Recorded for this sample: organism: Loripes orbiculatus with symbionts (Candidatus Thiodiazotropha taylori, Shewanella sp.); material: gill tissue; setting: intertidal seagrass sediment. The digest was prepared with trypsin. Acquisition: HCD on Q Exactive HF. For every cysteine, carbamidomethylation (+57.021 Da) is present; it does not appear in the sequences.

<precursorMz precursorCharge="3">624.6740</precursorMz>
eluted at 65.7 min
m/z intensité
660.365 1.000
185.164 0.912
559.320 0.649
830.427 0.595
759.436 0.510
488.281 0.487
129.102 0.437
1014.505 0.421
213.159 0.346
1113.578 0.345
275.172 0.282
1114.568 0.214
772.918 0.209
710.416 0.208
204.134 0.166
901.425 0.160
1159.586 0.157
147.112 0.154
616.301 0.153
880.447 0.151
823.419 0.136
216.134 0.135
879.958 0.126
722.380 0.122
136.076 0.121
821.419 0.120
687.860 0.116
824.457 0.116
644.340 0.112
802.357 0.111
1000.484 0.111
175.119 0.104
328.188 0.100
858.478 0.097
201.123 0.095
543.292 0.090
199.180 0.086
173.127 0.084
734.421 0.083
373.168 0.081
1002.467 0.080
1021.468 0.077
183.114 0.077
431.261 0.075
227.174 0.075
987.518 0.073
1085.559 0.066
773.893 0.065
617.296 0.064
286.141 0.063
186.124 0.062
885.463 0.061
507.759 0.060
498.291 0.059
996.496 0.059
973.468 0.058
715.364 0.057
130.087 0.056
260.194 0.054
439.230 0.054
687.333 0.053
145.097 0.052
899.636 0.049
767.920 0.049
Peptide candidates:
- LVDGLSKGDEVVTAGGVAGK (99%)
Modifications: none
Molecular formula: C80H138N22O29
Calculated mass: 1871.0000 Da
Intensity explained: 74%
Bond coverage: 16 of 19
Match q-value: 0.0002
Fragment matches:
- y1-H2O, 129.102
- y1-NH3, 130.087
- y1, 147.112
- int LS-CO, 173.127
- int LS-H2O, 183.114
- a2, 185.164
- y2-H2O, 186.124
- int LS, 201.123
- y2, 204.134
- b2, 213.159
- y5++, 216.134
- y3, 275.172
- int DGL, 286.141
- b3, 328.188
- int DGLS, 373.168
- y5, 431.261
- y6, 488.281
- b5, 498.291
- b10++, 507.759
- y7, 559.320
- y14++, 644.340
- y8, 660.365
- y15++, 687.860
- y9, 759.436
- y17++, 772.918
- y18-H2O++, 821.419
- y18++, 830.427
- y19++, 879.958
- b9, 885.463
- b10-H2O, 996.496
- b10, 1014.505
- y12-NH3, 1085.559
- b11, 1113.578
- y13, 1159.586